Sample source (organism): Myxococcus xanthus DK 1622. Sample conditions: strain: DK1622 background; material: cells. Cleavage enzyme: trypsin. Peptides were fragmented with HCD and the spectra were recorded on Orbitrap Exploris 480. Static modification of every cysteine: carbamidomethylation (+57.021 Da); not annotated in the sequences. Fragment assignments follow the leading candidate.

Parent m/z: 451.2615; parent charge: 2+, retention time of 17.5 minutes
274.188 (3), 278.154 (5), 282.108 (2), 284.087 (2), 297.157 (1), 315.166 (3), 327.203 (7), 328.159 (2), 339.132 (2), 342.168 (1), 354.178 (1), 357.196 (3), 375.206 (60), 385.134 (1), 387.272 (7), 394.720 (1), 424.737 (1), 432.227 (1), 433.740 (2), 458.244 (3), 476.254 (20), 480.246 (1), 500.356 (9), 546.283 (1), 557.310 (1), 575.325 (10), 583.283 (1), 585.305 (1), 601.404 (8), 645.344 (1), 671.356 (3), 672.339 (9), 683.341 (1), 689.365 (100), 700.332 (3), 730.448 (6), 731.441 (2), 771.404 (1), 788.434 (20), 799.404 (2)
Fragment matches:
  278.154 y2
  297.157 int. NVT-18
  315.166 int. NVT
  327.203 b3
  357.196 y3-18
  375.206 y3
  394.720 y7(2+)
  458.244 y4-18
  476.254 y4
  557.310 y5-18
  575.325 y5
  671.356 y6-18
  672.339 y6-17
  689.365 y6
  771.404 y7-17
  788.434 y7
Interpretation: LVNVTPMK - 99%
Modified residues: none
Elemental formula: C40H72N10O11S
Theoretical neutral mass: 900.5103 Da
Precursor error: -2.0 ppm
Matched intensity: 80%
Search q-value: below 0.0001
From protein: Phage tail protein (MXAN_4495, Q1D3V9)
Organism: Myxococcus xanthus
Neutral mass: 900.508 Da
Stretches of unproven order: M7-K8
Likely interfering peptide: GNETLLVR, 2+, precursor 451.26. Ions: y2 274.188, y3 387.272, y4 500.356, y5 601.404, y6 730.448